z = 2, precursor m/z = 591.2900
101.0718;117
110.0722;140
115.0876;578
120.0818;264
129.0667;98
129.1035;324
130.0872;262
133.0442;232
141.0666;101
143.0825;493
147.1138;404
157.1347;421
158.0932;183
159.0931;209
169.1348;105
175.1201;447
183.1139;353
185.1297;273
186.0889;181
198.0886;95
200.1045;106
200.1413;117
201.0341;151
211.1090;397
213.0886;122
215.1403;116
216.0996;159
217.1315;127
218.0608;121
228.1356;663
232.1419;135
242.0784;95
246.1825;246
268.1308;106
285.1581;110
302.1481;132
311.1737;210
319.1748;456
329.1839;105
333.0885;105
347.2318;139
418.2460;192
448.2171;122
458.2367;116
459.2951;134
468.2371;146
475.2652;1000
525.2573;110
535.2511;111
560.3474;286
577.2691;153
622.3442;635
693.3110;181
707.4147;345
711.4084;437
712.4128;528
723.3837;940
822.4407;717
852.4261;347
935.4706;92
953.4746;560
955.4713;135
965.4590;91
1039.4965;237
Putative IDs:
  LNTETFGVSGR picked at isotope +1 (90%)
Chemical formula: C50H81N15O18; Protein: Protein LSM14 homolog B (LSM14B, Q9BX40); Position in protein: 341-351; Protein's organism: Homo sapiens
Explained peaks:
101.0718;117 "n/a"
110.0722;140 "n/a"
115.0876;578 "n/a"
120.0818;264 "imm. F"
129.0667;98 "n/a"
129.1035;324 "n/a"
130.0872;262 "n/a"
133.0442;232 "n/a"
141.0666;101 "n/a"
143.0825;493 "n/a"
147.1138;404 "n/a"
157.1347;421 "n/a"
158.0932;183 "y1-NH3"
159.0931;209 "n/a"
169.1348;105 "n/a"
175.1201;447 "y1"
183.1139;353 "n/a"
185.1297;273 "n/a"
186.0889;181 "n/a"
198.0886;95 "n/a"
200.1045;106 "n/a"
200.1413;117 "a2"
201.0341;151 "n/a"
211.1090;397 "b2-NH3"
213.0886;122 "n/a"
215.1403;116 "n/a"
216.0996;159 "n/a"
217.1315;127 "n/a"
218.0608;121 "n/a"
228.1356;663 "b2"
232.1419;135 "y2"
242.0784;95 "n/a"
246.1825;246 "n/a"
268.1308;106 "n/a"
285.1581;110 "n/a"
302.1481;132 "y3-NH3"
311.1737;210 "b3-H2O"
319.1748;456 "y3"
329.1839;105 "b3"
333.0885;105 "n/a"
347.2318;139 "n/a"
418.2460;192 "y4"
448.2171;122 "n/a"
458.2367;116 "y5-NH3"
459.2951;134 "n/a"
468.2371;146 "y9-H2O 2+"
475.2652;1000 "y5"
525.2573;110 "y10-H2O 2+"
535.2511;111 "n/a"
560.3474;286 "n/a"
577.2691;153 "n/a"
622.3442;635 "n/a"
693.3110;181 "n/a"
707.4147;345 "n/a"
711.4084;437 "n/a"
712.4128;528 "n/a"
723.3837;940 "y7"
822.4407;717 "n/a"
852.4261;347 "y8"
935.4706;92 "y9-H2O"
953.4746;560 "y9"
955.4713;135 "n/a"
965.4590;91 "n/a"
1039.4965;237 "n/a"

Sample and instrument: Species sampled: Homo sapiens. Sample conditions: material: cell line. Peptides were generated by digestion with trypsin. Fragmented using HCD.